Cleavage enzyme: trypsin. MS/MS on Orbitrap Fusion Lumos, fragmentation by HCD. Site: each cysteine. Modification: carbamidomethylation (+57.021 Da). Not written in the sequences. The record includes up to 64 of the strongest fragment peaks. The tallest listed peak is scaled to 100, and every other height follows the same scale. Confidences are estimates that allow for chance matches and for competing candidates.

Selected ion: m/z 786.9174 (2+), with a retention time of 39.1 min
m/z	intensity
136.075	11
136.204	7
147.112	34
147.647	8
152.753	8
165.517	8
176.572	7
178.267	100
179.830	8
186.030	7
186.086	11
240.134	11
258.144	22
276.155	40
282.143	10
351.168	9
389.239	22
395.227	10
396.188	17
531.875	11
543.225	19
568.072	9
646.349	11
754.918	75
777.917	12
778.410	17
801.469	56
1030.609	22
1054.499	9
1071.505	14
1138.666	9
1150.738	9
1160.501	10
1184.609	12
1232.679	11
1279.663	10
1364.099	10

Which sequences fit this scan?
[-17.0265]-QVANM[+15.9949]TKPTTIIEK, 0.99

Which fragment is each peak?
- y1, 147.112
- internal-AN, 186.086
- y2-18, 258.144
- y2, 276.155
- b3, 282.143
- y3, 389.239
- b4, 396.188
- b5, 543.225
- y11^2, 646.349
- precursor-64^2, 754.918
- precursor-18^2, 777.917
- precursor-17^2, 778.410
- y7, 801.469
- y9, 1030.609
- b10-17, 1054.499
- b10, 1071.505
- b11, 1184.609
- b12-18, 1279.663